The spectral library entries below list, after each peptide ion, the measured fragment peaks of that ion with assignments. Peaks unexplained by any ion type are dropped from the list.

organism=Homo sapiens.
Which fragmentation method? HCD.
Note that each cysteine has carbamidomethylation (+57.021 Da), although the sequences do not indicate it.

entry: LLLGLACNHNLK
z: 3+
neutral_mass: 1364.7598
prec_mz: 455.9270
MZ: [110.072, 129.102, 130.086, 143.118, 147.113, 171.113, 199.180, 227.176, 242.150, 260.197, 284.197, 374.239, 393.189, 428.706, 485.251, 494.272, 511.298, 513.761, 570.306, 625.341, 785.371, 856.403, 1026.509]
i: [56, 104, 41, 222, 160, 188, 999, 328, 28, 46, 123, 103, 39, 199, 128, 35, 53, 356, 207, 34, 181, 329, 120]
label: ["imm(H)", "y1-H2O", "y1-NH3", "internal LG-CO", "y1", "internal LG", "a2", "b2", "internal GLA", "y2", "internal LLG", "y3", "y6^2", "y7^2", "y8^2", "y4-NH3", "y4", "y9^2", "y10^2", "y5", "y6", "y7", "y9"]
ID confidence: near certain, 99%

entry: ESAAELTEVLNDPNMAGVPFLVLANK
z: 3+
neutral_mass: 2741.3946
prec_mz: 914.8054
MZ: [129.102, 201.087, 212.103, 217.134, 245.129, 261.156, 270.108, 288.119, 327.132, 332.193, 341.146, 343.147, 358.213, 359.154, 414.181, 445.277, 451.279, 457.282, 458.172, 470.187, 471.199, 488.200, 544.347, 570.271, 570.366, 583.272, 601.283, 641.407, 657.428, 684.323, 702.331, 735.912, 804.497, 813.359, 831.372, 884.530, 901.552, 912.428, 930.442, 1000.628, 1025.515, 1043.528, 1057.643, 1128.682, 1272.592]
i: [30, 34, 134, 57, 83, 59, 38, 23, 34, 82, 72, 51, 68, 32, 49, 219, 79, 51, 28, 61, 25, 47, 71, 47, 43, 61, 67, 42, 61, 74, 36, 28, 23, 104, 63, 24, 999, 117, 110, 36, 38, 58, 292, 161, 43]
label: ["y1-H2O", "internal AE", "internal PN", "internal PF-CO", "internal PF", "y2", "b3-H2O", "b3", "internal NDP", "y3", "b4-H2O", "internal PNM", "internal PFL", "b4", "internal PNMA", "y4", "y8^2", "internal VPFL", "internal DPNM", "b5-H2O", "internal PNMAG", "b5", "y5", "internal PNMAGV", "internal PFLVL", "b6-H2O", "b6", "internal PFLVLA", "y6", "b7-H2O", "b7", "y14^2", "y7", "b8-H2O", "b8", "y8-NH3", "y8", "b9-H2O", "b9", "y9", "b10-H2O", "b10", "y10", "y11", "b12"]
ID confidence: near certain, 99%

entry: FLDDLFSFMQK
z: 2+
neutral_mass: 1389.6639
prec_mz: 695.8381
MZ: [104.053, 120.081, 147.113, 233.165, 258.143, 260.107, 261.161, 275.172, 344.145, 376.186, 406.212, 491.214, 553.281, 640.314, 787.382, 900.460, 1130.513, 1243.596]
i: [25, 999, 49, 811, 96, 29, 182, 96, 136, 43, 138, 112, 94, 196, 197, 101, 434, 41]
label: ["imm(M)", "imm(F)", "y1", "a2", "y2-NH3", "internal MQ", "b2", "y2", "internal LDD", "b3", "y3", "b4", "y4", "y5", "y6", "y7", "y9", "y10"]
ID confidence: near certain, 99%